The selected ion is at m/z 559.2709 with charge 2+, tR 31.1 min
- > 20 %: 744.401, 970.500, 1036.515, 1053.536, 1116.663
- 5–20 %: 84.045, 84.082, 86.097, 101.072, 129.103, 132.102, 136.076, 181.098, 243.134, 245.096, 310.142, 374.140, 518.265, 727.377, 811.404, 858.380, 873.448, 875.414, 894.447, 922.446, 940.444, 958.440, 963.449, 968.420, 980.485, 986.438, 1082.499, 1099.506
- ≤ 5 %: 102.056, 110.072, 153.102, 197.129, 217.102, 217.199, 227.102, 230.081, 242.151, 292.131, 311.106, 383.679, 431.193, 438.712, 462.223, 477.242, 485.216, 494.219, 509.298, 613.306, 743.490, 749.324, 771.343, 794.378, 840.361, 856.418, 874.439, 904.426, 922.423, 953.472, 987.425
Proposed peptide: M(+15.99)PEPRGSSQL, very high, 99%
Mods: oxidation on M1
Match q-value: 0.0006
Order not shown by the fragments: P4-S7
Assignments:
y1: 132.102
y7: 744.401
y8: 873.448
y9: 970.500
b2: 245.096
b3: 374.140
b7: 771.343
b8: 858.380
b9: 986.438
y2-H2O: 242.151
y2-NH3: 243.134
y7-NH3: 727.377
y8-NH3: 856.418
y9-NH3: 953.472
y9-NH3(2+): 477.242
b2-CH4SO: 181.098
b3-CH4SO: 310.142
b8-CH4SO: 794.378
b8-H2O: 840.361
b9-CH4SO: 922.446
b9-H2O: 968.420
a2: 217.102
a9: 958.440
internal PRGSSQ: 613.306
imm(E-H2O): 84.045
imm(L/I): 86.097
imm(Q): 101.072
imm(E): 102.056

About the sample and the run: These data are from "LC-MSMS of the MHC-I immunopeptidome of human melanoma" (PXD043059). The biological material was derived from Homo sapiens. Sample details: extract: MHC class I immunoprecipitated peptides. Peptides analyzed as is, no protease digest. Instrument of acquisition: orbitrap.